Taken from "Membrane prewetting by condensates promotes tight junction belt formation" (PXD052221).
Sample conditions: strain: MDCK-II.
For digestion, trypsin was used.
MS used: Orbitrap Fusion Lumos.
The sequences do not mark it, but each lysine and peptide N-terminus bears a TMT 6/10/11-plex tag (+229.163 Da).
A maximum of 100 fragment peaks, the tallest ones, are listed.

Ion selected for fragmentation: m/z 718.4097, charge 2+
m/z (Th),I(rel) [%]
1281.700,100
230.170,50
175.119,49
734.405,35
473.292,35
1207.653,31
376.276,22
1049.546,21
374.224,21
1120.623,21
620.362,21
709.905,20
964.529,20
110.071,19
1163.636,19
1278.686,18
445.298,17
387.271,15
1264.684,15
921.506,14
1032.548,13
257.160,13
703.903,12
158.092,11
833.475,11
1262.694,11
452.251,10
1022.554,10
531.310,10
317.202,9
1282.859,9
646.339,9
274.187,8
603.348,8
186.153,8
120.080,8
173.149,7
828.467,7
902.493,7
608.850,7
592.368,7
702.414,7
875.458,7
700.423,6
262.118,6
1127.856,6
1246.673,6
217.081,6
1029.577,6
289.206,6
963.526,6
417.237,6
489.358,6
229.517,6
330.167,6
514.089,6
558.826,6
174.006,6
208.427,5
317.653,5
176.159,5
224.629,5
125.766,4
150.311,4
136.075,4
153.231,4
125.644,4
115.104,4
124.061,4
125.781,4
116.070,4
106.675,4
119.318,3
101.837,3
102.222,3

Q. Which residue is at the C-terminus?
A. That is arginine (R).

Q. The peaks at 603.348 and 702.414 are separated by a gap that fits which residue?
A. With a residue mass of 99.068, valine (V) matches the gap of 99.066.

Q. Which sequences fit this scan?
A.
1. SGVFNVSELVR [99%]

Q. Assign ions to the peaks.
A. 120.080: imm(F), 158.092: y(1)-NH3+, 175.119: y(1)+, 230.170: intact tag, 257.160: y(2)-NH3+, 274.187: y(2)+, 289.206: a(1)+, 317.202: b(1)+, 330.167: int(SEL), 374.224: b(2)+, 387.271: y(3)+, 445.298: a(3)+, 473.292: b(3)+, 592.368: a(4)+, 603.348: y(5)+, 620.362: b(4)+, 702.414: y(6)+, 734.405: b(5)+, 833.475: b(6)+, 902.493: b(7)-H2O+, 963.526: y(8)+, 1049.546: b(8)+

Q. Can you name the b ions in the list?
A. b1, b2, b3, b4, b5, b6 and b8.